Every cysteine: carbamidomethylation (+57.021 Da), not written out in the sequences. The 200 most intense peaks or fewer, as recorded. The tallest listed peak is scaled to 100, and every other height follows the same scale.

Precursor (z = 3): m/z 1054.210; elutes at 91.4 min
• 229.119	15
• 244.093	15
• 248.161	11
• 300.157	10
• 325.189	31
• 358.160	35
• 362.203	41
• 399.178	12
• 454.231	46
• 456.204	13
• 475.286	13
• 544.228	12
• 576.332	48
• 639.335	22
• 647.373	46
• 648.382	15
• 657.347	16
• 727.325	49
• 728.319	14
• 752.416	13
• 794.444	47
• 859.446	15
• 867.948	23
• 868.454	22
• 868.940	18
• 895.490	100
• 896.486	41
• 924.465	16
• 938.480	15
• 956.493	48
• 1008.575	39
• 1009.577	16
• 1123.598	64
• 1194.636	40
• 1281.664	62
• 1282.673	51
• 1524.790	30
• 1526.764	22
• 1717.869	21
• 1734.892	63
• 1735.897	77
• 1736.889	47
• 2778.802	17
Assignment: LVTVDEIGEVEELPLNESADITFATLNTK, probability 0.99
Modified residues: none
Formula: C139H226N32O51
Backbone bonds with an ion: 14 of 28
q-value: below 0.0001
Taxon: Homo sapiens
Stretches of unproven order: L1-E6, I7-E9, V10-L13, P14-E17, T28-K29
Identified fragments:
895.490 y_8
1735.897 y_16 isotope
1123.598 y_10
1734.892 y_16
1281.664 y_12
1282.673 y_12 isotope
956.493 b_9
576.332 y_5
794.444 y_7
1736.889 y_16 2nd isotope
454.231 internal PLNE
647.373 y_6
896.486 y_8 isotope
362.203 y_3
1194.636 y_11
1008.575 y_9
358.160 internal DEI
325.189 internal PLN
867.948 y_16^2
868.454 y_16^2 isotope
639.335 b_6-H2O
1717.869 y_16-NH3
1009.577 y_9 isotope
657.347 b_6
859.446 y_16-NH3^2
229.119 internal EV
938.480 b_9-H2O
244.093 internal NE
648.382 y_6 isotope
752.416 b_7-H2O
475.286 y_4
248.161 y_2
300.157 internal EIG

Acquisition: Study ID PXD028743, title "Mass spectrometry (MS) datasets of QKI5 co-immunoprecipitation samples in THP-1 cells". The specimen is from Homo sapiens. The proteins had been digested by trypsin. MS instrument: Q Exactive | fragmentation: HCD.